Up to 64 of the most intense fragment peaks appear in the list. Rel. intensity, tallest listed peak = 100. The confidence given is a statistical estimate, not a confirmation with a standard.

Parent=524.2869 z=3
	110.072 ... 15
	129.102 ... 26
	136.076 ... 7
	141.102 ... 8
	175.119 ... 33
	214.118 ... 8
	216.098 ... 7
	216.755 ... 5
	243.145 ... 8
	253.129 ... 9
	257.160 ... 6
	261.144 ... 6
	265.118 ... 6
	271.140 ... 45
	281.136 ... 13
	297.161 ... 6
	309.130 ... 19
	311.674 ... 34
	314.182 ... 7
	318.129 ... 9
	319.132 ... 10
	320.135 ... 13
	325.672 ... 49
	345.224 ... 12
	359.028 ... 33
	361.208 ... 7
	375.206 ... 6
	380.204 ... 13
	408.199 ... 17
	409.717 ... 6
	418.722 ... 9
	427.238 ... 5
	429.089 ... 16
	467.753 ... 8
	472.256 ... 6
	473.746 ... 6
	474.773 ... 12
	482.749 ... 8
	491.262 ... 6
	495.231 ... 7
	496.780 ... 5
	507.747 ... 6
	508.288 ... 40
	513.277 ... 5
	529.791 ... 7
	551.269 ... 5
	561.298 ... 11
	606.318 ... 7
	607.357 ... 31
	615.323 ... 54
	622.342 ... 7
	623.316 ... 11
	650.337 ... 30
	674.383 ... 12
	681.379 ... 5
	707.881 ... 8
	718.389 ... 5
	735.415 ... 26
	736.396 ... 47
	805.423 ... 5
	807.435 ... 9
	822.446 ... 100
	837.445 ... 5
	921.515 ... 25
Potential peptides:
1. VK[GG]GGGHVSQVYAVR [99%]
Mods: a diglycine remnant of ubiquitin on K2 | Molecular formula: C68H111N23O20 | Precursor mass error: +0.8 ppm | Matched intensity: 58% | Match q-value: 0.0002 | Species: Phaffia rhodozyma | Neutral mass: 1569.839 Da
Peak labels: H immonium (110.072), Y immonium (136.076), y1 (175.119), SQ internal (216.098), y2-17 (257.160), GGGH internal (309.130), b6^2+ (325.672), y3 (345.224), b7^2+ (375.206), b8-18^2+ (409.717), b8^2+ (418.722), b9-18^2+ (473.746), b9^2+ (482.749), y4-17 (491.262), y4 (508.288), b5 (513.277), y9^2+ (529.791), y12-18^2+ (606.318), y5 (607.357), y12^2+ (615.323), a6 (622.342), b6 (650.337), y6-17 (718.389), y6 (735.415), y13^2+ (736.396), y7-17 (805.423), y7 (822.446), y8 (921.515)

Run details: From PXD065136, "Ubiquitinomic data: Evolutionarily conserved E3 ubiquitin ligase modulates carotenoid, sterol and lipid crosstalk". The sample derives from Phaffia rhodozyma. Conditions of this sample: strain: CBS 6938; genotype: wild type; material: cells; time: 12 h culture; extract: K-ε-GG ubiquitin remnant peptide enrichment. Protease: trypsin. The measurements used Q Exactive HF-X as the mass spectrometer and HCD for fragmentation.